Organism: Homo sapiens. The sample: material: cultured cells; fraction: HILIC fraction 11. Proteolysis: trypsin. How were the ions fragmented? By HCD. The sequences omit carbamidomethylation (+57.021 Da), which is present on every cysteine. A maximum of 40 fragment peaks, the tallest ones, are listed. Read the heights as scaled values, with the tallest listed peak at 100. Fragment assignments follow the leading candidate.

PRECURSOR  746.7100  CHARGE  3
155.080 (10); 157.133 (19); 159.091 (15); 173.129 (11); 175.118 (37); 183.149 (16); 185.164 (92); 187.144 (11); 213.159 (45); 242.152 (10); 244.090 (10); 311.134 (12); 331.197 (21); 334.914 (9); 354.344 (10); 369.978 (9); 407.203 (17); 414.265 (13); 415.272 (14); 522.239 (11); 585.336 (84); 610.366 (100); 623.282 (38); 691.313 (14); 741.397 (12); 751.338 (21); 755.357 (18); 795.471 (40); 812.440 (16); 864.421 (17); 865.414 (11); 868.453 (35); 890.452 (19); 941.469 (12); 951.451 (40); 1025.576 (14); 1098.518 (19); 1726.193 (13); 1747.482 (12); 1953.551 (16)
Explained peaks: 175.118 y1 +R; 407.203 y3 +MT; 522.239 y4 +D; 623.282 y5 +T; 751.338 y6 +Q; 864.421 y7 +L; 951.451 y8 +S; 1098.518 y9 +F; 585.336 b5; 795.471 b7 +PL; 1025.576 b9 +TE
Best hit: RIDSLPLTENFSLQTDMTR with an M+1 precursor
P(correct): 55%
Other candidates: RIDSLPLTEN(+0.98)FSLQTDMTR (35%)
Protein: Adenomatous polyposis coli protein (APC, P25054) | Position in protein: 168-186 | Organism: Homo sapiens | Measured neutral mass: 2237.108 Da (M+1 peak)